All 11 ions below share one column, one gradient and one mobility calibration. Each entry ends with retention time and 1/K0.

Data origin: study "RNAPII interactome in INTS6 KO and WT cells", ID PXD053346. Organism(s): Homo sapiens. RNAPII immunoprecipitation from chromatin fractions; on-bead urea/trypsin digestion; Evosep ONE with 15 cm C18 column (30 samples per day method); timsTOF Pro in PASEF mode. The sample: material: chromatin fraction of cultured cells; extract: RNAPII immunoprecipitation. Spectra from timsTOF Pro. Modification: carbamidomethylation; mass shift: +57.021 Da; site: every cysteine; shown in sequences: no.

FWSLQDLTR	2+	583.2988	36.0	0.860
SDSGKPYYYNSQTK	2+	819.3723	10.0	1.012
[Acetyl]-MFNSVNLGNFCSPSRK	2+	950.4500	34.7	1.164
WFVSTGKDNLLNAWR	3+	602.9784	33.9	0.848
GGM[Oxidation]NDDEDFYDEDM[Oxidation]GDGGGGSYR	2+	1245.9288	18.3	1.184
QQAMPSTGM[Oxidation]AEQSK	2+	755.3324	9.3	0.965
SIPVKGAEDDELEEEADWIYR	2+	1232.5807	31.3	1.250
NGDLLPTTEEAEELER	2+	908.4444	27.9	1.069
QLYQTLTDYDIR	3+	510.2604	28.5	0.776
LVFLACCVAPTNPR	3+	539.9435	30.3	0.855
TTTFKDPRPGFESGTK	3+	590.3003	13.7	0.804